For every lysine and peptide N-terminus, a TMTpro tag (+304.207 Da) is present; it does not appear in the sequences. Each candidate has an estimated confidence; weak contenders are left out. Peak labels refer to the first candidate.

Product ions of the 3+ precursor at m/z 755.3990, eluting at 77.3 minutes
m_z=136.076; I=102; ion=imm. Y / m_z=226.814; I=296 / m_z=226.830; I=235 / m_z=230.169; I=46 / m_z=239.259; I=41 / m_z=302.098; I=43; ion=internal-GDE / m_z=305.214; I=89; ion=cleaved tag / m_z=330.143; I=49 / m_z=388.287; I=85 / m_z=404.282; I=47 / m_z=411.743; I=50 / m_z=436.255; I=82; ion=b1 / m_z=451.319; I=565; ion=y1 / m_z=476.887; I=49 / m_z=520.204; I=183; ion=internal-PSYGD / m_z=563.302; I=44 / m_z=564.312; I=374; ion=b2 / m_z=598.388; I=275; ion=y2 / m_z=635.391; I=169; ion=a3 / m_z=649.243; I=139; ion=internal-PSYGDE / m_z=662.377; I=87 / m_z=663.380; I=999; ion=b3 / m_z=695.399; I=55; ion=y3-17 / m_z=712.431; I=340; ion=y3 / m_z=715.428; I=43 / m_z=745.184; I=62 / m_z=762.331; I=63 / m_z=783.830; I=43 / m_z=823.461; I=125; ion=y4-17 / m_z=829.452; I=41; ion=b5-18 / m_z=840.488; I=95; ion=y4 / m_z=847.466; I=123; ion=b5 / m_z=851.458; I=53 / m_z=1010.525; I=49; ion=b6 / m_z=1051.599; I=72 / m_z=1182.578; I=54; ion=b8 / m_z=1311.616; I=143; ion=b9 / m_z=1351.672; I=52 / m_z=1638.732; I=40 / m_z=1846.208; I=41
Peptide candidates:
* MQVPSYGDELQNFK	0.99
Modified residues: only the fixed ones | Explained intensity: 73% | Bonds covered: 11 of 13 | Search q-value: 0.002 | Neutral mass: 2263.175 Da | Peptide ends: one end was not made by the enzyme

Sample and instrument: The protease here was trypsin. The spectra were recorded on Orbitrap Fusion Lumos.